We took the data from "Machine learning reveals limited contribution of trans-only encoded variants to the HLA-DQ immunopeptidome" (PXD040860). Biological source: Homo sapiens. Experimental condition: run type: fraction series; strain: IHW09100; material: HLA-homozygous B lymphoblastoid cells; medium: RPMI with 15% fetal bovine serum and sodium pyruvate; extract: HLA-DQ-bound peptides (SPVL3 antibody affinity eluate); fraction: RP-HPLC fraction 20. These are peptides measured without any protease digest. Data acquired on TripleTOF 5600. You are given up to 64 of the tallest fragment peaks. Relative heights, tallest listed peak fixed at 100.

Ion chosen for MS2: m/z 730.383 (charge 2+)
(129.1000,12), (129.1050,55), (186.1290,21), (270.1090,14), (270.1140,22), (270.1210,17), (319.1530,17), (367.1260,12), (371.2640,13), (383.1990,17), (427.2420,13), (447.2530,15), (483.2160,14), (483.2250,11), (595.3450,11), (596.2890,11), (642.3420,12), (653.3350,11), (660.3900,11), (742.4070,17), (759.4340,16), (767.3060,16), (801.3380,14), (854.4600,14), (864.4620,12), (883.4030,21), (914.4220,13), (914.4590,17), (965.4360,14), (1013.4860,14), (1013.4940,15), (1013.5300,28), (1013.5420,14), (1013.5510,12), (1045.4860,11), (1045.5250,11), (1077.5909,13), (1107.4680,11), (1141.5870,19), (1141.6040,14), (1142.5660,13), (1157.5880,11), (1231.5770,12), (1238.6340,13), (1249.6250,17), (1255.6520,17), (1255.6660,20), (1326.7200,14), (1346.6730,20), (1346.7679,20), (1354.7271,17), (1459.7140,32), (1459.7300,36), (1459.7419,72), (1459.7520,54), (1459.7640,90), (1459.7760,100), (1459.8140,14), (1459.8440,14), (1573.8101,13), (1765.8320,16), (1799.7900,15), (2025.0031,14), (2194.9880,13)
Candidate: LPGDNVGFNVKNVS (near certain)
Calculated mass: 1458.7467 Da | Bonds covered: 11 of 13 | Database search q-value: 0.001 | Stretches of unproven order: G3-D4, N5-V6
Peak labels: 319.1530 -> y3; 447.2530 -> y4; 660.3900 -> y6; 864.4620 -> y8; 1077.5909 -> y10; 1249.6250 -> y12; 1346.6730 -> y13; 383.1990 -> b4; 596.2890 -> b6; 653.3350 -> b7; 914.4220 -> b9; 1013.4940 -> b10; 1141.6040 -> b11; 1255.6520 -> b12; 1354.7271 -> b13; 642.3420 -> y6-18; 1231.5770 -> y12-18; 1238.6340 -> b12-17; 1326.7200 -> a13; 1459.7640 -> prec; 270.1090 -> internal-PGD; 483.2250 -> internal-PGDNV